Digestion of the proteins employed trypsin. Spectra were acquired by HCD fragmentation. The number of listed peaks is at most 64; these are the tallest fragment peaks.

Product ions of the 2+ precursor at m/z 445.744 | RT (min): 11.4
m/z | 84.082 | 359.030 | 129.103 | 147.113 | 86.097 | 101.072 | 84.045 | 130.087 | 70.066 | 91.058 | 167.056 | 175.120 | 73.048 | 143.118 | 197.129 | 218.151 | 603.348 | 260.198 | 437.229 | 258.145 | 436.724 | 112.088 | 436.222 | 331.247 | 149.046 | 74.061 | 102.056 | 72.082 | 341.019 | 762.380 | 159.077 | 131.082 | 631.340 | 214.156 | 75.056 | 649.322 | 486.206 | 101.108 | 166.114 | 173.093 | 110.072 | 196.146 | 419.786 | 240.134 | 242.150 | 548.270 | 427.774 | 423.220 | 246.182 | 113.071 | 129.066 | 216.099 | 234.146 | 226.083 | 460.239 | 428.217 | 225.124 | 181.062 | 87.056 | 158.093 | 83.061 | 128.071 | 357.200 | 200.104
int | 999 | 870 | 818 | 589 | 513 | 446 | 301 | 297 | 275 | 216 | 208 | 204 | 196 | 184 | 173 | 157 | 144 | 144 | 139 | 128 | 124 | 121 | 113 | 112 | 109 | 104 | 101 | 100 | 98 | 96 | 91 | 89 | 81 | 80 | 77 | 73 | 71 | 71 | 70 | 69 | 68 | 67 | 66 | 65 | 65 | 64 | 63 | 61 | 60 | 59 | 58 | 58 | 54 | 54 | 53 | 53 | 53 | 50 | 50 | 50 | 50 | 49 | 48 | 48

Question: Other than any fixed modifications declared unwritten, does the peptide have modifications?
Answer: No.

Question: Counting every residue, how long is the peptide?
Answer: The peptide has 7 residues.

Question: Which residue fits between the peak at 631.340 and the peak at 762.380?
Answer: The residue mass of methionine (M) is 131.040, which matches the gap of 131.040.

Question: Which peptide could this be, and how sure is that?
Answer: KMENIQK
Match probability: 90%

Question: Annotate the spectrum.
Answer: 147.113 is y1; 631.340 is y5; 762.380 is y6; 129.103 is y1-H2O; 130.087 is y1-NH3; 258.145 is y2-NH3; 486.206 is b4-NH3; 101.108 is a1; 437.229 is parent-NH3^2; 84.045 is imm E-H2O; 84.082 is imm K-NH3; 86.097 is imm L/I; 87.056 is imm N; 101.072 is imm Q; 102.056 is imm E

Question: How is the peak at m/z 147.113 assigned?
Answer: The identity of the m/z 147.113 peak is y1: the last residue (K), charge 1+.